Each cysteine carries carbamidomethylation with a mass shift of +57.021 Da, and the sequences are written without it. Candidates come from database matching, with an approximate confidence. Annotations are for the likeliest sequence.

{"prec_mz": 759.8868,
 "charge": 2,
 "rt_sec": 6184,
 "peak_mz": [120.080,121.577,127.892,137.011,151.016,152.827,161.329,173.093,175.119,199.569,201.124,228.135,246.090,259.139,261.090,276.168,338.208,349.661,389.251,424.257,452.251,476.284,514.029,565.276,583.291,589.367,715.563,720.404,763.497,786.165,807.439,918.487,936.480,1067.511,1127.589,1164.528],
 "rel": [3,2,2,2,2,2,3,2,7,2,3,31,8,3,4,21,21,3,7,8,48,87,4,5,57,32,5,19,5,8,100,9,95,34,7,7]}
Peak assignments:
- 175.119: y1
- 276.168: y2
- 389.251: y3
- 476.284: y4
- 589.367: y5
- 720.404: y6
- 807.439: y7
- 936.480: y8
- 1067.511: y9
- 338.208: b3
- 452.251: b4
- 583.291: b5
- 259.139: y2-NH3
- 1164.528: y10-NH3
- 565.276: b5-H2O
- 424.257: a4
- 201.124: int IS
- 228.135: int LN
- 246.090: int NM
- 261.090: int ME
Candidate: [Gln->pyro-Glu]-QLLNMESMISLTR
Estimated probability: 99%
Elemental formula: C64H111N17O21S2
Monoisotopic mass: 1517.7582 Da
Mass error: +0.6 ppm
Cleavages seen: 10 of 12
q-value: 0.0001
Taxon: Plasmodium falciparum
Measured neutral mass: 1517.759 Da
Residues whose order the peaks leave open: Q1-L3

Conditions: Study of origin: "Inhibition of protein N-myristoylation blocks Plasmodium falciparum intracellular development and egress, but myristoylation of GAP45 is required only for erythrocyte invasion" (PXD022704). This sample is of Plasmodium falciparum 3D7 origin. The study tests how inhibiting N-myristoyltransferase with IMP-1002 during schizogony affects protein myristoylation in synchronized blood-stage Plasmodium falciparum. Parasites were metabolically labelled with the myristic acid analogue YnMyr for 11 hours (34 to 45 hours post-invasion) in the presence of IMP-1002 or DMSO. Labelled proteins were click-tagged, enriched on neutravidin and quantified label-free, with 3 biological replicates each injected 3 times. The sample: strain: 3D7; material: schizont-stage parasites (saponin-lysed infected erythrocytes); treatment: vehicle (DMSO); time: 11 hours labelling, 34 to 45 hours post-invasion; medium: RPMI 1640 with Albumax II; extract: YnMyr-labelled proteins, neutravidin enriched. Proteins were digested with trypsin. The spectra were recorded on Q Exactive.